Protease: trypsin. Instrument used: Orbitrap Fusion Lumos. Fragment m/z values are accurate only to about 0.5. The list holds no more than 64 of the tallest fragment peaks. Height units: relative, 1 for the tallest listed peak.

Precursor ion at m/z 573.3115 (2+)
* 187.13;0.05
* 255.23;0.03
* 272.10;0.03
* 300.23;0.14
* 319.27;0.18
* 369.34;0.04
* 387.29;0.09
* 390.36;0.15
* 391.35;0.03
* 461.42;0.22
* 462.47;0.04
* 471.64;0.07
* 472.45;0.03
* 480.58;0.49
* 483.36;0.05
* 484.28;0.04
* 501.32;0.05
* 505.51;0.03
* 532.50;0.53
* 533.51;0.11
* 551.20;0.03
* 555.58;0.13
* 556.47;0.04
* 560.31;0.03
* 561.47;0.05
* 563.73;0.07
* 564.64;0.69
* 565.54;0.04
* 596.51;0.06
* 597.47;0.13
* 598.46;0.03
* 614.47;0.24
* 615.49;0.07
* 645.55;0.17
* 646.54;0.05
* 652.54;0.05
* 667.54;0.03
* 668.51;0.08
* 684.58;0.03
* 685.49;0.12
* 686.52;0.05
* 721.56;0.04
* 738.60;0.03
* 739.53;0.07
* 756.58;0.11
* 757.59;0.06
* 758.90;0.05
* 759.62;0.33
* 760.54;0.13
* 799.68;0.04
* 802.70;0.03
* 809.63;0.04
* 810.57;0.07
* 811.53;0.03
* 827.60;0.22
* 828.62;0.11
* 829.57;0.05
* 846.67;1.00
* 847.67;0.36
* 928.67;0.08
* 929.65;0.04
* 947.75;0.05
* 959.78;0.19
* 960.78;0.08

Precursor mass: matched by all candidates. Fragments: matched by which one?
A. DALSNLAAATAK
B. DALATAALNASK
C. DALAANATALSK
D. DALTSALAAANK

Selected: A, DALSNLAAATAK. How many b and y ions match? 18 for A, 8 for B, 7 for C and 5 for D.

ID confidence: 99%
Peak identities: 187.13 (b2), 300.23 (b3), 319.27 (y3), 369.34 (b4-18), 387.29 (b4), 390.36 (y4), 391.35 (y4 isotope), 461.42 (y5), 462.47 (y5 isotope), 480.58 (y10^2+), 483.36 (b5-18), 501.32 (b5), 532.50 (y6), 533.51 (y6 isotope), 564.64 (precursor-18^2+), 596.51 (b6-18), 597.47 (b6-17), 598.46 (b6-17 isotope), 614.47 (b6), 615.49 (b6 isotope), 645.55 (y7), 646.54 (y7 isotope), 667.54 (b7-18), 668.51 (b7-17), 685.49 (b7), 686.52 (b7 isotope), 738.60 (b8-18), 739.53 (b8-17), 756.58 (b8), 757.59 (b8 isotope), 759.62 (y8), 760.54 (y8 isotope), 809.63 (b9-18), 810.57 (b9-17), 811.53 (b9-17 isotope), 827.60 (b9), 846.67 (y9), 847.67 (y9 isotope), 928.67 (b10), 929.65 (b10 isotope), 959.78 (y10), 960.78 (y10 isotope)